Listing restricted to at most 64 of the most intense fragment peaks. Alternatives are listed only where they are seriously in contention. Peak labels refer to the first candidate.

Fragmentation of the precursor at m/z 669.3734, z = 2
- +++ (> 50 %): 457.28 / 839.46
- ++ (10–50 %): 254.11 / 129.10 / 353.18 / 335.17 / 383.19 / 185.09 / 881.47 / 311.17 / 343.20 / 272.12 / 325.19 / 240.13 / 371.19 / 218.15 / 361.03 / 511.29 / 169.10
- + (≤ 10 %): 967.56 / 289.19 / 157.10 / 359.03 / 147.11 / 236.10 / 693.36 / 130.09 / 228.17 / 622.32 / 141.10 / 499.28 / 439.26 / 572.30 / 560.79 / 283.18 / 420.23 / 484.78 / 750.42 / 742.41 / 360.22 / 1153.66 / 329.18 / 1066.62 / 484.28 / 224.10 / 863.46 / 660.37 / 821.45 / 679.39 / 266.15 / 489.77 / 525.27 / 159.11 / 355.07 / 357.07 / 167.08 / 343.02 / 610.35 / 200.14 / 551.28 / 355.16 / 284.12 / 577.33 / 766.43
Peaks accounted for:
ion	m/z
y1+ +K	147.11
y2+ +A	218.15
y3+ +A	289.19
y4+ +A	360.22
y5+ +P	457.28
y6+ +D	572.30
y8+ +AV	742.41
y9+ +P	839.46
y9++	420.23
y10+ +K	967.56
y10++	484.28
y11+ +V	1066.62
y12+ +S	1153.66
y12++	577.33
b2+ +SP	185.09
b3+ +S	272.12
b4+ +V	371.19
b5+ +K	499.28
b9+	881.47
b10++ +P	489.77
y1-H2O+	129.10
y1-NH3+	130.09
y2-H2O+	200.14
y4-NH3+	343.20
y9-H2O+	821.45
b2-H2O+	167.08
b3-H2O+	254.11
b4-H2O+	353.18
b7-H2O++	325.19
b9-H2O+	863.46
a2+	157.10
parent-H2O++	660.37
int. PA-CO	141.10
int. PA	169.10
int. VK	228.17
int. PAA	240.13
int. DPA	284.12
int. PAAA	311.17
int. DPAA	355.16
int. PAVD	383.19
int. PAVDPA	551.28
y10++ iso1	484.78
Best candidate: SPSVKPAVDPAAAK (prob. 99%)
Mods: none; Chemical formula: C59H100N16O19; Mass error: -2.1 ppm; Explained intensity: 83%; Species: Homo sapiens; Observed mass: 1336.732 Da; Order not shown by the fragments: S1-P2, A7-V8

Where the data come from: The sample comes from Homo sapiens. The method of fragmentation was HCD.